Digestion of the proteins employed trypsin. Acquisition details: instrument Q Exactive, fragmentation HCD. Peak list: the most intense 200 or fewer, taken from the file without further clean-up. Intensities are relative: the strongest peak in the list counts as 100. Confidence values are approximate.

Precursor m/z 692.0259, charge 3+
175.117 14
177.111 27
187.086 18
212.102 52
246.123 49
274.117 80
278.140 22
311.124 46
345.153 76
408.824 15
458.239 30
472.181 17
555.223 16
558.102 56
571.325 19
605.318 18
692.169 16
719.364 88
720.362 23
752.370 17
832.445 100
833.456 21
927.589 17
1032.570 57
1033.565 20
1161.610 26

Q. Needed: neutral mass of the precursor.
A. First m/z − 1.00728, then × 3: 2073.056 Da.

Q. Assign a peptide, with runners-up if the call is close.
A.
* SWALLPNMETVLNSLTER [secure]

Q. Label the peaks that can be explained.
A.
175.117 y1
605.318 y5
719.364 y6
832.445 y7
1032.570 y9
1161.610 y10
752.370 y13(2+)
274.117 b2
345.153 b3
458.239 b4
571.325 b5
246.123 a2
212.102 internal-PN
472.181 internal-PNME
720.362 y6 M+1
833.456 y7 M+1
1033.565 y9 M+1

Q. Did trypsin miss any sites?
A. No missed sites.